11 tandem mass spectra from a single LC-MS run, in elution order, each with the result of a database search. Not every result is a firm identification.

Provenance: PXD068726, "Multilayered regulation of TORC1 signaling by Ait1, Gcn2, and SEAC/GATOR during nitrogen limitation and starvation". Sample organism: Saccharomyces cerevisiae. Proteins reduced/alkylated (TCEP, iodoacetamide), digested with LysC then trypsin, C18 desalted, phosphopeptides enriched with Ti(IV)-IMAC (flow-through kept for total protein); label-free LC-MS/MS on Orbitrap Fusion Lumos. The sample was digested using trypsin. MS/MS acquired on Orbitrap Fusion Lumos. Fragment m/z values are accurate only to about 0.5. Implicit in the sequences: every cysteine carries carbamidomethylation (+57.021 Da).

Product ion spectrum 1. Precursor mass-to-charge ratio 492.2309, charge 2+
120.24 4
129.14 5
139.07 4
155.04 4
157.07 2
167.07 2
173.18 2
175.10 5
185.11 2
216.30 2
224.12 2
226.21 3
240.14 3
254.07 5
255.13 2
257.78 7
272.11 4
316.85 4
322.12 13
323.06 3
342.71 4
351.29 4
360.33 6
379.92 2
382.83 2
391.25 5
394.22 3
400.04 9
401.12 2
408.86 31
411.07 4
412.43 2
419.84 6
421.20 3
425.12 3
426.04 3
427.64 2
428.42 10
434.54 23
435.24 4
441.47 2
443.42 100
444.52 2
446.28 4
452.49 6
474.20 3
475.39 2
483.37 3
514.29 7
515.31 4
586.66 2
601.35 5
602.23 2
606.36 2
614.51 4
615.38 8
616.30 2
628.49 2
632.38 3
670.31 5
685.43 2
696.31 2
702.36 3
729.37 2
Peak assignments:
ion	m/z
b2-H2O	167.07
y1	175.10
b2	185.11
b3-H3PO4	254.07
y2	272.11
y6 2+ or y7-H3PO4 2+	400.04
b4	408.86
y3	428.42
prec-H3PO4 2+	443.42
y5-NH3	615.38
y5-NH3 13C	616.30
y5	632.38
Rank 1: SPS(+79.97)GFRPR 55% or S(+79.97)PSGFRPR 40%
Positional isomers that this scan does not fully resolve.
From protein: Triacylglycerol lipase 4 (TGL4, P36165)
Species: Saccharomyces cerevisiae

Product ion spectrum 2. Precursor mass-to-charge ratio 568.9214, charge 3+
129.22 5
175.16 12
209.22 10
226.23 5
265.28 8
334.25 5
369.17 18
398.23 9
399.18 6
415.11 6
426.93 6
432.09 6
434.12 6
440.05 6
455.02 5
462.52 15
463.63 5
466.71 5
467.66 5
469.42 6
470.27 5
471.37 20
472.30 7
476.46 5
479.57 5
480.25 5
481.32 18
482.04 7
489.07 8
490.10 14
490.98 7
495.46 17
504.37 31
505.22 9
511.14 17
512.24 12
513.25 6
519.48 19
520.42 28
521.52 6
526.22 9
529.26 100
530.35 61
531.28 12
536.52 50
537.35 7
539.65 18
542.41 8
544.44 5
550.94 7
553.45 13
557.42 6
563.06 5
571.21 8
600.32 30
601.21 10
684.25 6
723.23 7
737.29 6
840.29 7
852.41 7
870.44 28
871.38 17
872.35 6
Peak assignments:
ion	m/z
y1	175.16
y5 2+	265.28
y7 2+ or b9 3+	369.17
y4	432.09
y9 2+	462.52
b9-H3PO4 2+	504.37
b14 3+ or y5-H2O	511.14
y14 3+	526.22
y5	529.26
prec-H3PO4 3+	536.52
b10-H3PO4 2+	539.65
b9 2+ or y11-H2O 2+	553.45
b5-H3PO4	571.21
y6	600.32
y6 13C	601.21
b6-H3PO4	684.25
y7	737.29
b8-H3PO4	870.44
b8-H3PO4 13C	871.38
Rank 1: ERES(+79.97)SIGEHAPGAER 60% or ERESS(+79.97)IGEHAPGAER 40%
Positional isomers that this scan does not fully resolve.
From protein: Inhibitor of glycogen debranching 1 (IGD1, P43598)
Species: Saccharomyces cerevisiae

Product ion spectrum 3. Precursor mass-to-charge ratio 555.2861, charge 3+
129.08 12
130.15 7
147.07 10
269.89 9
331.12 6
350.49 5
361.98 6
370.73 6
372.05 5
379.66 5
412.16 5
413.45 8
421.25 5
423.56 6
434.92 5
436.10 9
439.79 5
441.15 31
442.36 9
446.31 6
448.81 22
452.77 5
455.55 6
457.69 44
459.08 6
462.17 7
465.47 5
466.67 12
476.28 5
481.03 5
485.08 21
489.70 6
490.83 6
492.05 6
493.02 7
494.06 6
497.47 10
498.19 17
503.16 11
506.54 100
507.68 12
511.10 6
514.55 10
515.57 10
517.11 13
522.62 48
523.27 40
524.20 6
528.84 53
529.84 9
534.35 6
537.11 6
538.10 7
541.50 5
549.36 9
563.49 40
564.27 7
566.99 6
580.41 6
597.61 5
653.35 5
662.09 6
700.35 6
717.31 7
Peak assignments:
ion	m/z
b4-H3PO4	441.15
y8 2+	466.67
b13 3+	497.47
prec-H3PO4 3+	522.62
prec-H2O 3+	549.36
y10 2+	563.49
y6	717.31
Rank 1: SRQS(+79.97)PPTLSTTRPR 85% or S(+79.97)RQSPPTLSTTRPR 10%
Positional isomers that this scan does not fully resolve.
PTMs: phosphorylation on S4
Calculated mass: 1662.8203 Da
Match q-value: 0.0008
From protein: Protein IFH1 (IFH1, P39520)
Species: Saccharomyces cerevisiae

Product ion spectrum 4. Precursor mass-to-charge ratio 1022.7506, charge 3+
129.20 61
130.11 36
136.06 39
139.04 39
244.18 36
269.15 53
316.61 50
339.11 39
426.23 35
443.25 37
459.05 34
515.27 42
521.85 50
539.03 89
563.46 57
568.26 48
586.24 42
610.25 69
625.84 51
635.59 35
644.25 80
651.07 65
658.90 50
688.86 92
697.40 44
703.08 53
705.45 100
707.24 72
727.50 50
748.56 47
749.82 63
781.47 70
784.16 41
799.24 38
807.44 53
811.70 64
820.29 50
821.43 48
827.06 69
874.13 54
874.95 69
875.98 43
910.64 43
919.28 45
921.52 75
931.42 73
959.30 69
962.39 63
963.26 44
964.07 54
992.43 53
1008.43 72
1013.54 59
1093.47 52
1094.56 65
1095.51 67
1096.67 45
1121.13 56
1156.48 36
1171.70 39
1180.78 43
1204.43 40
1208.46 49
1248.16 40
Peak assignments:
ion	m/z
Imm-Y	136.06
b4	515.27
b5	644.25
b6	807.44
y7	820.29
y8	921.52
y9	992.43
b9	1008.43
y10	1093.47
b10	1095.51
b10 13C	1096.67
y11	1208.46
Rank 1: DERNEYGSGSGNGSGSGSCDTATNDSDLEK 90%
PTMs: only the fixed ones
Calculated mass: 3065.2024 Da
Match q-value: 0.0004
From protein: Glutathione transferase 3 (GTT3, P39996)
Species: Saccharomyces cerevisiae

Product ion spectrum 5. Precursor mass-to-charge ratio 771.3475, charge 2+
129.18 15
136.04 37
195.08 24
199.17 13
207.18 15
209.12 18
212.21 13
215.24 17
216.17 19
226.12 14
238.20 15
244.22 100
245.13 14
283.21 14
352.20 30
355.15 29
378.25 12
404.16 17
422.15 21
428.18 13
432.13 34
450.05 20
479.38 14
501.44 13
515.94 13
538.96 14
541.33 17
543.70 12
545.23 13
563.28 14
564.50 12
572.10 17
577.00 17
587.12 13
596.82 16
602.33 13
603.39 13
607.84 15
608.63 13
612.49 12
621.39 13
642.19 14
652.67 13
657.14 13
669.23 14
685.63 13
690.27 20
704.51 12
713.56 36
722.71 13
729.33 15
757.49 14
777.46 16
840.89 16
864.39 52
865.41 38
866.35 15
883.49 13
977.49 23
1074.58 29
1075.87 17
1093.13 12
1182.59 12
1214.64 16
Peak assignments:
ion	m/z
y1-H2O	129.18
b2-H2O	212.21
y2	244.22
b3-H2O	283.21
y5	603.39
y12-H3PO4 2+	607.84
y11 2+	621.39
y6	690.27
y7	777.46
y8	864.39
y9	977.49
y10	1074.58
y12-H3PO4	1214.64
Rank 1: QTAS(+79.97)PLSSSTEEPK 95%
PTMs: phosphorylation on S4
Calculated mass: 1540.6658 Da
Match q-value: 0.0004
From protein: Cruciform DNA-recognizing protein 1 (CRP1, P38845)
Species: Saccharomyces cerevisiae

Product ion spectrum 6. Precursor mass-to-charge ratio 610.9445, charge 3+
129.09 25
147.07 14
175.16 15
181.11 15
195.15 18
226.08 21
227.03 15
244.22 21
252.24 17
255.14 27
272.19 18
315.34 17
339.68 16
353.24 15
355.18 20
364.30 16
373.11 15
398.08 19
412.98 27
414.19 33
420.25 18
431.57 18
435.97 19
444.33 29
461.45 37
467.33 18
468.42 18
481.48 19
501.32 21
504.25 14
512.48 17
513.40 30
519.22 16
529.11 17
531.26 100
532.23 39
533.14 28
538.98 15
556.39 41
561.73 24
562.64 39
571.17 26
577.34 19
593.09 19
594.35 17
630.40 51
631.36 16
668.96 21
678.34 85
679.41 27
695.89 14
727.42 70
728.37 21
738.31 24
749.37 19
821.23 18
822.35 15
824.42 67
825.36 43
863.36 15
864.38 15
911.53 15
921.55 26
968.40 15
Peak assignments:
ion	m/z
a1	129.09
y1	175.16
b2-H2O	226.08
b2	244.22
y2-NH3	255.14
y2	272.19
y3-H2O	355.18
y3	373.11
b4-H3PO4	414.19
b7 2+	420.25
b8-H3PO4 2+	435.97
y4	444.33
y5	531.26
y5 13C	532.23
b10 2+	577.34
y6	678.34
y6 13C	679.41
b6	738.31
y7	749.37
b7-H2O	821.23
y8	863.36
b8	968.40
Rank 1: RSST(+79.97)PETENAFSATPR 50% or RSS(+79.97)TPETENAFSATPR 35% or RS(+79.97)STPETENAFSATPR 15%
Positional isomers that this scan does not fully resolve.
From protein: Negative regulator of sporulation MDS3 (MDS3, P53094)
Species: Saccharomyces cerevisiae

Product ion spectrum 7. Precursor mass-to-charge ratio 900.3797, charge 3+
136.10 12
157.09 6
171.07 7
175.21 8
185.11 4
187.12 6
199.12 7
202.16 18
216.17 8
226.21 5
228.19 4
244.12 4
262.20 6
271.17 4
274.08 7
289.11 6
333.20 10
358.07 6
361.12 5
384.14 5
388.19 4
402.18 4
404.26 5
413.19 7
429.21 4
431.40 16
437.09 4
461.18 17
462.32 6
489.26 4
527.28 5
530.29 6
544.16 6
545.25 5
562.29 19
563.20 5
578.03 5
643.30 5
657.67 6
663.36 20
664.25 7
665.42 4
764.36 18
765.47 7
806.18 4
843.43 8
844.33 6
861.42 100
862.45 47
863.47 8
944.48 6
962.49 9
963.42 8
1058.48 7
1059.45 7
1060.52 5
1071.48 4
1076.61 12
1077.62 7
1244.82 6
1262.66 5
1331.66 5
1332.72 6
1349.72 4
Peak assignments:
ion	m/z
Imm-Y	136.10
y1-H2O	157.09
y1	175.21
b2-NH3	185.11
b2	202.16
y2-H2O	244.12
y2	262.20
b3-H2O	271.17
b3	289.11
y3	333.20
b4-H3PO4	358.07
y4	404.26
b5-H3PO4	429.21
y9 2+	431.40
y5	461.18
y5 13C	462.32
b5	527.28
b6-H3PO4	544.16
y6	562.29
y6 13C	563.20
y7	663.36
y7 13C	664.25
y8	764.36
y8 13C	765.47
y9-H2O	843.43
y9	861.42
y9 13C	862.45
y10-H2O	944.48
y10	962.49
y11	1076.61
y11 13C	1077.62
y13	1262.66
y14-H2O	1331.66
y14	1349.72
Rank 1: SNSS(+79.97)ADISDTEYSGENTPTTTGAASR 65% or SNSSADIS(+79.97)DTEYSGENTPTTTGAASR 15% or SNS(+79.97)SADISDTEYSGENTPTTTGAASR 10% or SNSSADISDT(+79.97)EYSGENTPTTTGAASR 5%
Positional isomers that this scan does not fully resolve.
From protein: Repression factor of MSEs protein 1 (RFM1, Q12192)
Species: Saccharomyces cerevisiae

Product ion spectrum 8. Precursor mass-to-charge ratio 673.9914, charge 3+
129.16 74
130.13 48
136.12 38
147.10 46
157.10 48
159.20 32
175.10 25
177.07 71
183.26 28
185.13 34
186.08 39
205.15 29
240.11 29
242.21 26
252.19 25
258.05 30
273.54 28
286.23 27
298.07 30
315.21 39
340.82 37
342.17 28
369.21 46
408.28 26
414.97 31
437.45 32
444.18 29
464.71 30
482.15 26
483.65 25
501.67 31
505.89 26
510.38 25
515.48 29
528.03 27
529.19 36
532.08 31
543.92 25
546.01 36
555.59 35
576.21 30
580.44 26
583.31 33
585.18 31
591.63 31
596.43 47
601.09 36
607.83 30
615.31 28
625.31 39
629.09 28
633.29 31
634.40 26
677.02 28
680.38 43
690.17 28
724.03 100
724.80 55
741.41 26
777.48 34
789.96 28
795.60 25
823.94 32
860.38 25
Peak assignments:
ion	m/z
a2 or y1-H2O	157.10
y1	175.10
b2 or y3 2+	185.13
a3	258.05
b3	286.23
y3	369.21
b5	444.18
y4	482.15
y5	583.31
y6	680.38
y7	777.48
Rank 1: SPTSAVGNSSSST(+79.97)PPTLPPR 45% or SPTSAVGNSSSS(+79.97)TPPTLPPR 10% or SPTSAVGNS(+79.97)SSSTPPTLPPR 10% or SPTSAVGNSS(+79.97)SSTPPTLPPR 10%
Positional isomers that this scan does not fully resolve.

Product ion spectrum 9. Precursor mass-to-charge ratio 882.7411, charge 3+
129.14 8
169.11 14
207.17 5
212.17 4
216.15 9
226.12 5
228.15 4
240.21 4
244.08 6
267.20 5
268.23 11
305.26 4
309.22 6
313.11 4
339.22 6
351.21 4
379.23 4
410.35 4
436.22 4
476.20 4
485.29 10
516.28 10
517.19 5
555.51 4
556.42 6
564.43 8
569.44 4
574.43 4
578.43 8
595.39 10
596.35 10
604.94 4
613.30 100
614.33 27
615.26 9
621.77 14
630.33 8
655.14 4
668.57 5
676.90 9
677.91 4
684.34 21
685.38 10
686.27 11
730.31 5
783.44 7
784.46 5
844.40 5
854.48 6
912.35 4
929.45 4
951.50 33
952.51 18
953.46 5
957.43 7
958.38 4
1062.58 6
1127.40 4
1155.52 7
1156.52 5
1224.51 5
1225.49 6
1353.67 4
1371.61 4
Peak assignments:
ion	m/z
y1-H2O	129.14
a2	216.15
b2-H2O	226.12
b2	244.08
y3	305.26
b3-H2O	313.11
y5	516.28
b10-H3PO4 2+	578.43
y6-H2O	595.39
y6-NH3	596.35
y6	613.30
y6 13C	614.33
b11-H3PO4 2+	621.77
y7	684.34
y7 13C	685.38
b12-H3PO4 2+	686.27
b6	730.31
y8	783.44
b7	844.40
y9	854.48
a8	929.45
y10	951.50
y10 13C	952.51
b8	957.43
b8 13C	958.38
y11-NH3	1062.58
b10-H3PO4	1155.52
b10-H3PO4 13C	1156.52
a10	1225.49
Rank 1: NESFHDNLS(+79.97)ESQVQPAVAPPNTGK 60% or NESFHDNLSES(+79.97)QVQPAVAPPNTGK 35%
Positional isomers that this scan does not fully resolve.
From protein: Low-affinity glucose transporter HXT1 (HXT1, P32465)
Species: Saccharomyces cerevisiae

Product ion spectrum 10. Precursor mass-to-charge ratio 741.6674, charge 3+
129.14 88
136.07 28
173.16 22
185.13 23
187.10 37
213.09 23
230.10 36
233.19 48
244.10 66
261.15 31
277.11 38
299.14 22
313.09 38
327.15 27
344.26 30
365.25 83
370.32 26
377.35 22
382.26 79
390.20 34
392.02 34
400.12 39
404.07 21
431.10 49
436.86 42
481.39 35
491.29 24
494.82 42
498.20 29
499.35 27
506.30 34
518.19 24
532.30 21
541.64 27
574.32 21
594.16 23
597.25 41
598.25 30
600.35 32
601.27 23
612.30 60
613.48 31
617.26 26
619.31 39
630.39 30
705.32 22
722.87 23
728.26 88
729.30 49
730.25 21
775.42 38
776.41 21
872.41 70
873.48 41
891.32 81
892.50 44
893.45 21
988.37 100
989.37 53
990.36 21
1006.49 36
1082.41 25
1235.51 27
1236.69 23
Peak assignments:
ion	m/z
y1-H2O	129.14
Imm-Y	136.07
b2-NH3	213.09
b2	230.10
y2	244.10
y5 2+	299.14
y3-H3PO4	313.09
y4-H3PO4	400.12
y8 2+ or b10-H2O 2+	494.82
y4	498.20
b4	506.30
y5	597.25
y12-H3PO4 2+	617.26
b5	619.31
y6-H3PO4	630.39
y6	728.26
y6 13C	729.30
y7	891.32
y8	988.37
y8 13C	989.37
b10	1006.49
b12	1235.51
b12 13C	1236.69
Rank 1: TKFEIGESGGNDPYMVSS(+79.97)PK 98%
PTMs: phosphorylation on S18
Calculated mass: 2221.9603 Da
From protein: Regulatory protein MIG1 (MIG1, P27705)
Species: Saccharomyces cerevisiae

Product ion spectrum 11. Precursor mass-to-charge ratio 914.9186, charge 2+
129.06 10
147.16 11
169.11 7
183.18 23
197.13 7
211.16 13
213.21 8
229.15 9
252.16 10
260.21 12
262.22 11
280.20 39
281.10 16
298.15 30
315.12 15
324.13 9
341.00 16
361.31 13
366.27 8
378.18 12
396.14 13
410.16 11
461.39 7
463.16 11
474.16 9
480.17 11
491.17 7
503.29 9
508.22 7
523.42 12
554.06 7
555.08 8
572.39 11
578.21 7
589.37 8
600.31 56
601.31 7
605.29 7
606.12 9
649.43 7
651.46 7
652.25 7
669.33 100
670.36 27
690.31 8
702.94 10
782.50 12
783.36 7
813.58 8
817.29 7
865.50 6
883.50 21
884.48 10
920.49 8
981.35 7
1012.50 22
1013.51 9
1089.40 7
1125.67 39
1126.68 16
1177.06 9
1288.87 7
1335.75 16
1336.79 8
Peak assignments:
ion	m/z
y1-H2O	129.06
y1	147.16
b2-H2O	211.16
b2	229.15
y2	260.21
b3-H3PO4	298.15
b3-H2O	378.18
b3	396.14
y8 2+	491.17
y4	503.29
b5-H3PO4	508.22
y5-H3PO4	572.39
a5	578.21
b5-NH3	589.37
b5	606.12
y6-H3PO4 or y11 2+	669.33
y7-H3PO4	782.50
y7-H3PO4 13C	783.36
y8-H3PO4	883.50
y8-H3PO4 13C	884.48
y8	981.35
y9-H3PO4	1012.50
y9-H3PO4 13C	1013.51
y10-H3PO4	1125.67
y10-H3PO4 13C	1126.68
y12-H3PO4	1335.75
Rank 1: NNS(+79.97)PILETLPS(+79.97)NEIK 85% or NNS(+79.97)PILET(+79.97)LPSNEIK 10%
Positional isomers that this scan does not fully resolve.
PTMs: phosphorylation on S3 and phosphorylation on S11
Calculated mass: 1827.8057 Da
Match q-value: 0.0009
From protein: Kelch repeat-containing protein 1 (KEL1, P38853)
Species: Saccharomyces cerevisiae